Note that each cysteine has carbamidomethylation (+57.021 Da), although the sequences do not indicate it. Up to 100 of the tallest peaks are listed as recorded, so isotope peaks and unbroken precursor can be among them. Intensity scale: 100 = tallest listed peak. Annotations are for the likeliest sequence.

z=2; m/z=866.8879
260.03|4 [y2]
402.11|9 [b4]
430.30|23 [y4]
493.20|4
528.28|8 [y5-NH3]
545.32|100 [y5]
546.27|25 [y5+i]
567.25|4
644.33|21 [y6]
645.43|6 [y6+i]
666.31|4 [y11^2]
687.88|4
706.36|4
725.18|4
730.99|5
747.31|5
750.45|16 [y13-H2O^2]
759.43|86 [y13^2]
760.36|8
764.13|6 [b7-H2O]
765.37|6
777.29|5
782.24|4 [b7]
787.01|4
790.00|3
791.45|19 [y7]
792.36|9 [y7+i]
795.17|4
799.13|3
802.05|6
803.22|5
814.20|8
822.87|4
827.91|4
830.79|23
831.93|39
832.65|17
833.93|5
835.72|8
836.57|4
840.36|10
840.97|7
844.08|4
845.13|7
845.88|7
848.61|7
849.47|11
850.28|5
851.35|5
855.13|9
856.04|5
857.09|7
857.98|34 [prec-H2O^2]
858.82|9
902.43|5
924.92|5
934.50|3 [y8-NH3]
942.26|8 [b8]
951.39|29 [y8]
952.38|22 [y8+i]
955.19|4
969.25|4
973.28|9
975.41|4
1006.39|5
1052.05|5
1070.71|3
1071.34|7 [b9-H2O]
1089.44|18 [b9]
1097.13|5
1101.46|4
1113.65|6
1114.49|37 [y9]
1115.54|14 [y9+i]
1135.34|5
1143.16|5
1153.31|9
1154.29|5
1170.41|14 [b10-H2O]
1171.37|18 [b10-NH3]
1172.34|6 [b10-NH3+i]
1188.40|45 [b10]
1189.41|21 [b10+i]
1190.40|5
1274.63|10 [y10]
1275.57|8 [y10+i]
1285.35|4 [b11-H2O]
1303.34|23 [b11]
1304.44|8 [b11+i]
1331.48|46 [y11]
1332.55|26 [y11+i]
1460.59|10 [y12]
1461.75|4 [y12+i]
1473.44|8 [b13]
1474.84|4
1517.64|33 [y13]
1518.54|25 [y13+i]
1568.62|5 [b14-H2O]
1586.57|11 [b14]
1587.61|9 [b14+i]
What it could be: {"SQGEGCYCFVN[Deamidated]GLLK": "99%"}
Modified residues: deamidation on N11
Elemental formula: C74H113N19O25S2
Share of listed intensity explained: 69%
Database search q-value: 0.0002
Source protein: AAA family ATPase (B2M23_08370, A0AAC9QU19)

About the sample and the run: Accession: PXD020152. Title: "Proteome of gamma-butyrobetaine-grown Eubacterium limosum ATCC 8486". Sample: Eubacterium limosum. Cells lysed (RIPA, urea/thiourea), TCA precipitated, reduced, alkylated, trypsin digested; online 2D LC (high-pH C18 in 8 fractions, then low-pH C18) on Orbitrap Fusion, data-dependent MS/MS. Experimental condition: strain: ATCC 8486; genome: CP019962.1; material: cells; treatment: gamma-butyrobetaine as growth substrate; dose: 50 mM; medium: defined anaerobic low salt medium. Enzyme: trypsin. These spectra were measured on Orbitrap Fusion. The fragment scans are low resolution (about ±0.5 m/z).